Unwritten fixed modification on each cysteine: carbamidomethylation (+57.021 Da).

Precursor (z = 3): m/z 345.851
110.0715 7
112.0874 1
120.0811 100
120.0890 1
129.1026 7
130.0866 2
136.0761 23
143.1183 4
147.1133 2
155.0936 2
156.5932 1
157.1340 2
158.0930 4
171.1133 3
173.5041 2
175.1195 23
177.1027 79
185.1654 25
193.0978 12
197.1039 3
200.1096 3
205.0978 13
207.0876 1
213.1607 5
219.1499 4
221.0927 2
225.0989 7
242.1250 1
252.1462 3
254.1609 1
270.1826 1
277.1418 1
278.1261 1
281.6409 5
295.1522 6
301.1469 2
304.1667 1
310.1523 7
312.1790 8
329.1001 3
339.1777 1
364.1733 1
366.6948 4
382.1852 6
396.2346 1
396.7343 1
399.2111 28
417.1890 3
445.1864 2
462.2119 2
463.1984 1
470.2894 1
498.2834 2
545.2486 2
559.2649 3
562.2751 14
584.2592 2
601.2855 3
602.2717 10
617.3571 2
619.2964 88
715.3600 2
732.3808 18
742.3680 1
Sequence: GFVLGYSHR
Probability correct: 99%
Mods: none
Formula: C48H70N14O12
Theoretical neutral mass: 1034.5298 Da
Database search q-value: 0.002
Stretches of unproven order: G1-F2
Assignments:
| m/z | ion |
|---|---|
| 175.12 | y1 |
| 312.18 | y2 |
| 156.59 | y2++ |
| 399.21 | y3 |
| 200.11 | y3++ |
| 562.28 | y4 |
| 281.64 | y4++ |
| 619.30 | y5 |
| 310.15 | y5++ |
| 732.38 | y6 |
| 366.69 | y6++ |
| 205.10 | b2 |
| 304.17 | b3 |
| 158.09 | y1-NH3 |
| 295.15 | y2-NH3 |
| 382.19 | y3-NH3 |
| 545.25 | y4-NH3 |
| 601.29 | y5-H2O |
| 602.27 | y5-NH3 |
| 301.15 | y5-H2O++ |
| 715.36 | y6-NH3 |
| 177.10 | a2 |
| 143.12 | internal LG-CO |
| 171.11 | internal LG |
| 185.17 | internal VL-CO |
| 193.10 | internal GY-CO |
| 197.10 | internal SH-CO |
| 207.09 | internal SH-H2O |
| 213.16 | internal VL |
| 221.09 | internal GY |
| 225.10 | internal SH |
| 270.18 | internal VLG |
| 445.19 | internal GYSH |
| 110.07 | Imm-H |
| 112.09 | Imm-R-NH3 |
| 120.08 | Imm-F |
| 136.08 | Imm-Y |

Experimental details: Digested with trypsin. The spectra were recorded with HCD fragmentation.